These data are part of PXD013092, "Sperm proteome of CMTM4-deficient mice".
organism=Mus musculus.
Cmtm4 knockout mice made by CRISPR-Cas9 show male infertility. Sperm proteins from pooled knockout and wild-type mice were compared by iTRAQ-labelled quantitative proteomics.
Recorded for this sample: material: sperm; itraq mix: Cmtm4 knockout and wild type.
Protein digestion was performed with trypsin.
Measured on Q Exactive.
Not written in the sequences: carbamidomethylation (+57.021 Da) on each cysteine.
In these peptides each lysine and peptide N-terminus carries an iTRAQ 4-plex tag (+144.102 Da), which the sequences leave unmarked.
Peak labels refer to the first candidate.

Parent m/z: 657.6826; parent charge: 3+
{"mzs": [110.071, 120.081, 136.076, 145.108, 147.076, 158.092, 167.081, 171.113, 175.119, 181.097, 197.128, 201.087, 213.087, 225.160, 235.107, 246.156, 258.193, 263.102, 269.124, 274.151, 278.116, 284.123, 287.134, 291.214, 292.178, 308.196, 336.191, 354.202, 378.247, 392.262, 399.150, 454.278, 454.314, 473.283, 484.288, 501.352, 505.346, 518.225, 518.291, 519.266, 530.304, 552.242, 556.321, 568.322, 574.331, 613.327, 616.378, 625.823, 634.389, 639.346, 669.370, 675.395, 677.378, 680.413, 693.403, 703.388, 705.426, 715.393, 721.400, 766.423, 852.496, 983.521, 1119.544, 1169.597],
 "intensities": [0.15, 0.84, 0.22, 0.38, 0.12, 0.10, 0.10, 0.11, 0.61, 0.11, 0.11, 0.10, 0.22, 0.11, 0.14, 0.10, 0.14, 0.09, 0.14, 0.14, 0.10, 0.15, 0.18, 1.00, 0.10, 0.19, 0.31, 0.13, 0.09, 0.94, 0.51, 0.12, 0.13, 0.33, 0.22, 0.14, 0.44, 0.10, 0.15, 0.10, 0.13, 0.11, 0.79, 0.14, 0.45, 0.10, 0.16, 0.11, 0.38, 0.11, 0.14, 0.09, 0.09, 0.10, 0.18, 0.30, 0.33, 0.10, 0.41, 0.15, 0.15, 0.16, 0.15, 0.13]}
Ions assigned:
ion	m/z
y1	291.214
y2	392.262
y3	505.346
y4	634.389
y5	705.426
y6	852.496
y10++	625.823
b1	258.193
b3	473.283
b4	574.331
b5	721.400
b9	1119.544
y4-H2O	616.378
b4-H2O	556.321
b5-H2O	703.388
a5	693.403
int. AE	201.087
int. PN[Deamidated]	213.087
int. DF-CO	235.107
int. DF	263.102
int. PN[Deamidated]A	284.123
int. PN[Deamidated]AD	399.150
imm(F)	120.081
whole tag	145.108
Interpretation: LSQTFPN[Deamidated]ADFAEITK
Confidence: high, 95%
Also possible: none found
PTMs: deamidation on N7; Elemental formula: C84[13C]6H139N19[15N]2O28; Monoisotopic mass: 1970.0240 Da; Error: +1.0 ppm; Cleavages seen: 10 of 14; Source protein: Albumin (Alb, P07724); Position in protein: 243-257; Taxon: Mus musculus; Neutral mass: 1970.026 Da